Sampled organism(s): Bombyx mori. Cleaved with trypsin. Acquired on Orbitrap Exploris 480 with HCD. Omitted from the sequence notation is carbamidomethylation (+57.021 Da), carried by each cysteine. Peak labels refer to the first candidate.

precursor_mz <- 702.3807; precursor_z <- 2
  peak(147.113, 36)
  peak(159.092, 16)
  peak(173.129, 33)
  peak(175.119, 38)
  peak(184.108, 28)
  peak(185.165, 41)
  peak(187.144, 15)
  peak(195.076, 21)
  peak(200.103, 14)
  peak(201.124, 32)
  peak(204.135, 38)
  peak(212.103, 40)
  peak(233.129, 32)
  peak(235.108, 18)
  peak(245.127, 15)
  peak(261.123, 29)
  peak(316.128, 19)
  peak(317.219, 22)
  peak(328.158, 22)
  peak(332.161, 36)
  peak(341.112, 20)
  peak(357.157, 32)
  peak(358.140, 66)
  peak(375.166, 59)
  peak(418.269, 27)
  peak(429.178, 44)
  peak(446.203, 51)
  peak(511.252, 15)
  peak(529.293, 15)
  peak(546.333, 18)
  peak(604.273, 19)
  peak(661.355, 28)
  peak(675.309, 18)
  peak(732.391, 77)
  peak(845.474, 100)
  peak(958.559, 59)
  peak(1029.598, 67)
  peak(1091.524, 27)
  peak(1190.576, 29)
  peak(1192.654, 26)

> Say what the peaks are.
* 147.113 = y1
* 184.108 = a2
* 195.076 = b2-NH3
* 204.135 = y2
* 212.103 = b2
* 233.129 = int. PY-CO
* 235.108 = int. YA
* 261.123 = int. PY
* 317.219 = y3
* 332.161 = int. PYA
* 357.157 = b3-H2O
* 358.140 = b3-NH3
* 375.166 = b3
* 418.269 = y4
* 429.178 = b4-NH3
* 446.203 = b4
* 529.293 = y5-NH3
* 546.333 = y5
* 661.355 = y6
* 732.391 = y7
* 845.474 = y8
* 958.559 = y9
* 1029.598 = y10
* 1192.654 = y11

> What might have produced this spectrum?
  NPYAIIADQTLGK [99%]